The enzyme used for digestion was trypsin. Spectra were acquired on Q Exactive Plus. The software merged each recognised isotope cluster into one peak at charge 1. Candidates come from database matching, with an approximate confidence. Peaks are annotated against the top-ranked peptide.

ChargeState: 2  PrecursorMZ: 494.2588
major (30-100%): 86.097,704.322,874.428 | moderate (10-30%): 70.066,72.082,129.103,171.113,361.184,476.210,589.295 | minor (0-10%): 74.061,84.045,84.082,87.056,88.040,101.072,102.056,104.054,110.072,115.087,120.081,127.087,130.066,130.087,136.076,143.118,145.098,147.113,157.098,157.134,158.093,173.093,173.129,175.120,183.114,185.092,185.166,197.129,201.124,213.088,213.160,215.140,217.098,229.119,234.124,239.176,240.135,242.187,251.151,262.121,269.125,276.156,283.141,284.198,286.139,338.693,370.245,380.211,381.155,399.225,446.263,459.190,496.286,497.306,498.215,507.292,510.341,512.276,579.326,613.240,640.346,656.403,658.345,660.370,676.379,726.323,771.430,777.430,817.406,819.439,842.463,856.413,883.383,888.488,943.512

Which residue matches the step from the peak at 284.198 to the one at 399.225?
They sit 115.027 apart, and that matches aspartate (D) (residue mass 115.027).

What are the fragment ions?
84.045  imm(E-H2O)
86.097  imm(L/I)
88.040  imm(D)
102.056  imm(E)
143.118  a2
158.093  y1-NH3
171.113  b2
175.120  y1
201.124  internal LD-CO
229.119  internal LD
284.198  b3
286.139  internal GLD
361.184  y3
399.225  b4
476.210  y4
589.295  y5
704.322  y6
817.406  y7
856.413  y8-H2O
874.428  y8

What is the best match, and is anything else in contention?
LGLDIDGER
Posterior probability: 0.99

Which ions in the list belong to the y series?
y1, y3, y4, y5, y6, y7 and y8.

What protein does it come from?
Flavodoxin/ferredoxin--NADP reductase (TUM16652_00740, A0ABD0BJI6), residues 39 to 47 (not unique: other genes encoding it, 2).

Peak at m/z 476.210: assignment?
The peak at m/z 476.210 is assigned to y4, which represents the last 4 residues (DGER), charge 1+.

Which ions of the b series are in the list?
b2, b3 and b4.